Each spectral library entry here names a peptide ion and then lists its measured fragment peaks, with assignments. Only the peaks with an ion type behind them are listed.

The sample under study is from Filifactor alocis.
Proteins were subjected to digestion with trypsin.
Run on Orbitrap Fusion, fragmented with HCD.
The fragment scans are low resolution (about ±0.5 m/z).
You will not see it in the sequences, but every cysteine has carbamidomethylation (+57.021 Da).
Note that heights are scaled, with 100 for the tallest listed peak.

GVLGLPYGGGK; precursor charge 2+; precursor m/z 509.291
157.05 = 18 (b2)
261.08 = 10 (y3)
270.20 = 6 (b3)
289.59 = 7 (y6++)
318.11 = 11 (y4)
327.20 = 14 (b4)
346.13 = 4 (y7++)
412.24 = 15 (a5)
481.19 = 7 (y5)
578.24 = 100 (y6)
579.19 = 28 (y6 iso1)
691.32 = 10 (y7)
748.32 = 52 (y8)
749.35 = 21 (y8 iso1)
861.41 = 26 (y9)
862.52 = 11 (y9 iso1)
Match probability: 99%

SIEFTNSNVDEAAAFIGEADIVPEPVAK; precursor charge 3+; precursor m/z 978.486
173.11 = 11 (a2)
201.12 = 14 (b2)
218.11 = 12 (y2)
330.11 = 9 (b3)
414.18 = 48 (y4)
415.27 = 12 (y4 iso1)
477.16 = 7 (b4)
554.25 = 12 (b10++)
578.33 = 7 (b5)
618.75 = 9 (b11++)
640.30 = 100 (y6)
641.25 = 34 (y6 iso1)
654.30 = 23 (b12++)
689.88 = 30 (b13++)
725.46 = 31 (b14++)
739.33 = 51 (y7)
740.27 = 15 (y7 iso1)
852.51 = 11 (y8)
967.51 = 27 (y9)
968.46 = 16 (y9 iso1)
1038.47 = 19 (y10)
1039.51 = 9 (y10 iso1)
1167.55 = 11 (y11)
1168.46 = 7 (y11 iso1)
1224.50 = 55 (y12)
1225.55 = 22 (y12 iso1)
1337.74 = 8 (y13)
1338.69 = 9 (y13 iso1)
1449.49 = 10 (b14)
1450.45 = 9 (b14 iso1)
Match probability: 99%